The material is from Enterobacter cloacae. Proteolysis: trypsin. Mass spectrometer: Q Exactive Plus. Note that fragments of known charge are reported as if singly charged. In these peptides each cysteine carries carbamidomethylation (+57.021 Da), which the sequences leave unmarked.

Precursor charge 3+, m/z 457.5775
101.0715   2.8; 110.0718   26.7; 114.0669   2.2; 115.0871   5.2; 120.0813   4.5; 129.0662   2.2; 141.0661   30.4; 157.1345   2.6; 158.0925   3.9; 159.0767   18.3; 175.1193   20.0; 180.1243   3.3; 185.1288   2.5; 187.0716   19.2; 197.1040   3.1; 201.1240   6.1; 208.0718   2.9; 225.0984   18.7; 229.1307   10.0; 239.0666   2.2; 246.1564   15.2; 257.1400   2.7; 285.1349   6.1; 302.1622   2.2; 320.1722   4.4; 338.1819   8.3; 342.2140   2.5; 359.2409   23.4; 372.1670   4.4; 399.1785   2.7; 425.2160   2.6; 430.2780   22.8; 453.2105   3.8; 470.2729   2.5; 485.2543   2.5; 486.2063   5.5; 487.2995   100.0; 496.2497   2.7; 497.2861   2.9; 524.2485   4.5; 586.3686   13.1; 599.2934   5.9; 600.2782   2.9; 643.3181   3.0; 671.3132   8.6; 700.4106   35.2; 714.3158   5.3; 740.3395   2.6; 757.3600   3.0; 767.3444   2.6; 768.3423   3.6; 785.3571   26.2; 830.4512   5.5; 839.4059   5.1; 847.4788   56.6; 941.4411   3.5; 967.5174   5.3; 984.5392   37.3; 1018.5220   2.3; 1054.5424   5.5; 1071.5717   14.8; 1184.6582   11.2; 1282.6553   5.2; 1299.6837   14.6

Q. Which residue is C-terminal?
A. R (arginine).

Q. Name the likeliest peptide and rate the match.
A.
1) ADLSHFNVGAIAR - confident, 99%

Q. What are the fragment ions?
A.
101.07 int(GA-CO)
110.07 immonium H
120.08 immonium F
129.07 int(GA)
157.13 int(AI-CO)
158.09 y1-NH3
159.08 a2
175.12 y1
180.12 y3^2+
185.13 int(AI)
187.07 b2
197.10 int(SH-CO)
201.12 int(LS)
225.10 int(SH)
229.13 y2-NH3
246.16 y2
257.14 int(HF-CO)
285.13 int(HF)
320.17 int(LSH-H2O)
338.18 int(LSH)
342.21 y3-NH3
359.24 y3
372.17 int(SHF)
399.18 int(HFN)
430.28 y4
453.21 int(DLSH)
470.27 y5-NH3
485.25 int(LSHF)
487.30 y5
496.25 a5
524.25 b5
586.37 y6
643.32 a6
671.31 b6
700.41 y7
757.36 a7
767.34 b7-H2O
785.36 b7
830.45 y8-NH3
847.48 y8
941.44 b9
967.52 y9-NH3
984.54 y9
1054.54 y10-NH3
1071.57 y10
1184.66 y11
1282.66 y12-NH3
1299.68 y12

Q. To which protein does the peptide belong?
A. Cytidine deaminase (cdd, A0AA42QXZ8), residues 66 to 78.